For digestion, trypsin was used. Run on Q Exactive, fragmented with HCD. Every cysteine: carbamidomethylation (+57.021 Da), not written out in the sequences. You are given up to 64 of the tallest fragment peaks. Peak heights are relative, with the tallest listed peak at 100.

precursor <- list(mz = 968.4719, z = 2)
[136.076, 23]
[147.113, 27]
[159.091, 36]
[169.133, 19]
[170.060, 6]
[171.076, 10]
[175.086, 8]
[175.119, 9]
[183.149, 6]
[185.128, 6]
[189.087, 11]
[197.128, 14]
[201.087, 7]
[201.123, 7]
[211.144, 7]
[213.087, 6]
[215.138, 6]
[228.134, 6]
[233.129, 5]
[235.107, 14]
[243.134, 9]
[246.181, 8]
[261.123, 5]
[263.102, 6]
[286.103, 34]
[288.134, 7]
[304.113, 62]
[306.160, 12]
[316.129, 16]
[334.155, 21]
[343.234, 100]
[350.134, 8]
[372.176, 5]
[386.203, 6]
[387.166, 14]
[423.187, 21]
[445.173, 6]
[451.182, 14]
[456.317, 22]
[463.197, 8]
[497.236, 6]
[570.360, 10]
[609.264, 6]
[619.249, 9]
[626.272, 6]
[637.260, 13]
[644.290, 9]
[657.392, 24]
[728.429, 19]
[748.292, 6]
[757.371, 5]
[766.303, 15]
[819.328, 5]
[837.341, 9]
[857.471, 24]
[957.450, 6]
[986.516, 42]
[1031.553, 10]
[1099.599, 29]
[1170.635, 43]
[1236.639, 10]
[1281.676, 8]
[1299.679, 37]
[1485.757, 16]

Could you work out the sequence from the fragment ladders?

The precursor at m/z 968.4719, charge 2+, has a neutral mass of 1934.929 Da.

y series, reading in from the C-terminus, initial value water plus a proton (19.018):
y1 147.113: +128.095 = K
y2 246.181: +99.068 = V
y3 343.234: +97.053 = P
y4 456.317: +113.083 = L/I
y5 570.360: +114.043 = N
y6 657.392: +87.032 = S
y7 728.429: +71.037 = A
y8 857.471: +129.042 = E
y9 986.516: +129.045 = E
y10 1099.599: +113.083 = L/I
y11 1170.635: +71.036 = A
y12 1299.679: +129.044 = E
y13 1485.757: +186.078 = W
The whole peptide (MH+) lies 450.18 above the last y ion, matching a gap, left open

b series, read from the N-terminus, beginning at a proton (1.007):
b2 189.087: +188.080 = a gap consistent with G + M, or S + T
b3 304.113: +115.026 = D
b4 451.182: +147.069 = F
b5 637.260: +186.078 = W
b6 766.303: +129.043 = E
b7 837.341: +71.038 = A

The steps fix {188.080}DFWEALEEASNLPVK, where a mass stands for residues that they leave open. L = Leu or Ile.

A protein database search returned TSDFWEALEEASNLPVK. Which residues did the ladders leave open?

188.080 = TS (calculated 188.080)
Whole peptide: calculated 1934.926 Da, measured 1934.929.

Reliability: 0.99
Explained peaks:
147.113  y(1) +K
246.181  y(2) +V
343.234  y(3) +P
456.317  y(4) +L
570.360  y(5) +N
657.392  y(6) +S
728.429  y(7) +A
857.471  y(8) +E
986.516  y(9) +E
1099.599  y(10) +L
1170.635  y(11) +A
1299.679  y(12) +E
1485.757  y(13) +W
189.087  b(2) +TS
304.113  b(3) +D
451.182  b(4) +F
637.260  b(5) +W
766.303  b(6) +E
837.341  b(7) +A
1281.676  y(12)-H2O
171.076  b(2)-H2O
286.103  b(3)-H2O
619.249  b(5)-H2O
748.292  b(6)-H2O
819.328  b(7)-H2O
423.187  a(4)
609.264  a(5)
169.133  PV-CO internal
183.149  LP-CO internal
185.128  AL internal
197.128  PV internal
201.087  EA internal
211.144  LP internal
215.138  LE-CO internal
228.134  NL internal
235.107  DF-CO internal
243.134  LE internal
263.102  DF internal
288.134  WE-CO internal
306.160  FW-CO internal
316.129  WE internal
334.155  FW internal
350.134  SDF internal
372.176  LEE internal
386.203  ASNL internal
387.166  WEA internal
463.197  FWE internal
159.091  immonium W